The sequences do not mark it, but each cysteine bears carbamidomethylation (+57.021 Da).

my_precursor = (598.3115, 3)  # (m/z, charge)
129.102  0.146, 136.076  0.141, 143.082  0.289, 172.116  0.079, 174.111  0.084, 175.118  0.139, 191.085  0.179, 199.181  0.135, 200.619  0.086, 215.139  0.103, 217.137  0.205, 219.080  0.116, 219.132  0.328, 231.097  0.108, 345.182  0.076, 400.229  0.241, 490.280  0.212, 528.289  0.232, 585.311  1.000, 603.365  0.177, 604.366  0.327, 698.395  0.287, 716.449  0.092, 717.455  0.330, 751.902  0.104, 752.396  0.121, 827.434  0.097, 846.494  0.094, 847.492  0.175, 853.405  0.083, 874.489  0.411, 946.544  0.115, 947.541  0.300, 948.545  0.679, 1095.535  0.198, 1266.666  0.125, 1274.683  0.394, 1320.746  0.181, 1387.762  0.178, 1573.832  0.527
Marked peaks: 136.076: imm Y, 175.118: y1, 200.619: y4++, 400.229: y4, 528.289: y6, 585.311: y7, 698.395: y8, 827.434: y9, 853.405: b7, 1095.535: b9
ID: PKTTYFDIEIGGAPAGR (prob. 90%)
Modifications: none
Chemical formula: C81H125N21O25
Calculated mass: 1791.9155 Da
Error: -1.6 ppm
Species: Nematostella vectensis
Observed mass: 1791.913 Da

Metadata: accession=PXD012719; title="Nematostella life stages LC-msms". The sample comes from Nematostella vectensis. Cleaved with trypsin. Instrument for these spectra: Q Exactive. Note that fragments of known charge are reported as if singly charged.